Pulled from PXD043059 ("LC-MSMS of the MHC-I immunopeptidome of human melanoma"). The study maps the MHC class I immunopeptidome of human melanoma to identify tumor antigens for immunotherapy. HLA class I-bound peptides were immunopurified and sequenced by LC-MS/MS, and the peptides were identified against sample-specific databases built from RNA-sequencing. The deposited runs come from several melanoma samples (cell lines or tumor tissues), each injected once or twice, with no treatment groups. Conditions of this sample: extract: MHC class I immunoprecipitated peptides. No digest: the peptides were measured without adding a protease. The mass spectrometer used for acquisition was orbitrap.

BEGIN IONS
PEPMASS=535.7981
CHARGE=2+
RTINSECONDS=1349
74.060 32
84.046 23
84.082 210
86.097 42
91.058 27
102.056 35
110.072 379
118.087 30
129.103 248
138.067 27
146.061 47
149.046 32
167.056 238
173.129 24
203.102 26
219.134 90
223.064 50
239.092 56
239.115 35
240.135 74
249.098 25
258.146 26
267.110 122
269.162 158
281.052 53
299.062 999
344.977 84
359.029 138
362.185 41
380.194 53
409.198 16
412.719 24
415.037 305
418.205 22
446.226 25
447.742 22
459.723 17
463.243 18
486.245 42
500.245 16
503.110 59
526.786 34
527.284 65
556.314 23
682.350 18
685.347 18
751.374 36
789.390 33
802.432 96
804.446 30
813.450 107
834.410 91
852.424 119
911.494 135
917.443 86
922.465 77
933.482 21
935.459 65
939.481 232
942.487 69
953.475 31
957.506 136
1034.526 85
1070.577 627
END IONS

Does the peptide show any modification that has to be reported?
No, none.

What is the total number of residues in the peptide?
The peptide is 9 residues long.

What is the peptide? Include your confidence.
KEKESTVHI - confident

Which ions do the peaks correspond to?
y2 at 269.162 | y5 at 556.314 | y6 at 685.347 | y7 at 813.450 | y8 at 942.487 | b2 at 258.146 | b7 at 802.432 | b8 at 939.481 | y8-NH3²⁺ at 463.243 | b2-H2O at 240.135 | b8-NH3 at 922.465 | a8 at 911.494 | precursor-H2O²⁺ at 526.786 | precursor-NH3²⁺ at 527.284 | internal KEST at 446.226 | imm T at 74.060 | imm E-H2O at 84.046 | imm K-NH3 at 84.082 | imm L/I at 86.097 | imm E at 102.056 | imm H at 110.072

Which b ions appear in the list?
b2, b7 and b8.

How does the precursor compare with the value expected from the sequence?
Calculation gives m/z 535.7957, hence an error of +4.5 ppm.